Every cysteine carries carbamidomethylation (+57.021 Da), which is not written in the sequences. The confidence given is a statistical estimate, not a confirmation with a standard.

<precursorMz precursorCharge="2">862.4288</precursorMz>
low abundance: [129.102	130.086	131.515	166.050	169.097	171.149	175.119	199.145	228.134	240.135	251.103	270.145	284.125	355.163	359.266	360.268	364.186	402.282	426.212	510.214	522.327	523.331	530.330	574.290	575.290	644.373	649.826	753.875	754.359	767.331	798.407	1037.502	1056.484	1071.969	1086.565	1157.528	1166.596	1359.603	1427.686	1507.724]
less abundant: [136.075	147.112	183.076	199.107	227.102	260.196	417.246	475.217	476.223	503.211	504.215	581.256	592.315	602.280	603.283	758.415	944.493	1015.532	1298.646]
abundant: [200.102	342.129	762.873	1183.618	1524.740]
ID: AQPEDPAAWNNLGNVK - 90%
Modified residues: none; Molecular formula: C75H114N22O25; Mass error: +6.1 ppm; Intensity explained: 72%; Cleavages seen: 12 of 15; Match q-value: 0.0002; Precursor neutral mass: 1722.843 Da
Marked peaks: y14++ (762.873), int(PED) (342.129), y11 (1183.618), y14 (1524.740), b2 (200.102), y8 (944.493), y12 (1298.646), b2-NH3 (183.076), int(PE) (227.102), y9 (1015.532), y7 (758.415), y11++ (592.315), int(PEDPAA) (581.256), int(PE-CO) (199.107), y1 (147.112), y4 (417.246), y10 (1086.565), y12++ (649.826), y6 (644.373), y1-H2O (129.102), y14-NH3++ (754.359), y5 (530.330), y11-NH3 (1166.596), y13 (1427.686), int(QPE) (355.163), y1-NH3 (130.086), y14-H2O++ (753.875), int(PAA) (240.135), y14-NH3 (1507.724), int(DPA) (284.125), int(NL) (228.134), int(PAAW) (426.212), int(PA) (169.097)

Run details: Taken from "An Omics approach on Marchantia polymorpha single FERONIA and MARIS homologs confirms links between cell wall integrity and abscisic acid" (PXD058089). Organism: Marchantia polymorpha. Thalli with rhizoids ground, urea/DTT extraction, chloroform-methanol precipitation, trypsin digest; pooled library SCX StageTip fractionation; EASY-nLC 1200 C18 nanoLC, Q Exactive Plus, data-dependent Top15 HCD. Sample details: run type: fraction series; material: thallus with rhizoids; pooled conditions: Tak-1, Tak-2, Mpfer-1, Mpmri-1; extract: strong cation exchange fractionation; fraction: SCX fraction 5. Proteolysis: trypsin. Spectra from Q Exactive Plus, fragmentation method HCD.